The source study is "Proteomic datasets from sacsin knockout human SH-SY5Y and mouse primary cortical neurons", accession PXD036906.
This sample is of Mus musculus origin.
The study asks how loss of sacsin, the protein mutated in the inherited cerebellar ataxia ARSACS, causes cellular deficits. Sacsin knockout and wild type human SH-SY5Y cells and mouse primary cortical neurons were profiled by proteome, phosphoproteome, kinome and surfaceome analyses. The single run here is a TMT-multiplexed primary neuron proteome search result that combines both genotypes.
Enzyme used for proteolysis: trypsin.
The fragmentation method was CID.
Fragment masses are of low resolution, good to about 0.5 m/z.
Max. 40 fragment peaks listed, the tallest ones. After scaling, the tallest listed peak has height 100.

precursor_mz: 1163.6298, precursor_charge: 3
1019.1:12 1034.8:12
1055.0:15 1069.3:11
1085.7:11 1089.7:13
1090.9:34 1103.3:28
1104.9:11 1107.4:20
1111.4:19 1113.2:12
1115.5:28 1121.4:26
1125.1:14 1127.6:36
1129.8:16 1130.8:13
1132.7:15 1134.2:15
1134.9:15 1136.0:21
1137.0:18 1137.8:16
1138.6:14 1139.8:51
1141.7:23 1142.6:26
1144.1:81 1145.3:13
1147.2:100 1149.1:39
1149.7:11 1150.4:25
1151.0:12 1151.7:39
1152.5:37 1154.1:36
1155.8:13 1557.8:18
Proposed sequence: (tmt)-ALPGDSSLPTDVQLVTQQVIQC(cam)AYDIAK(tmt) [0.60]
Precursor neutral mass: 3487.868 Da
Identified fragments: none made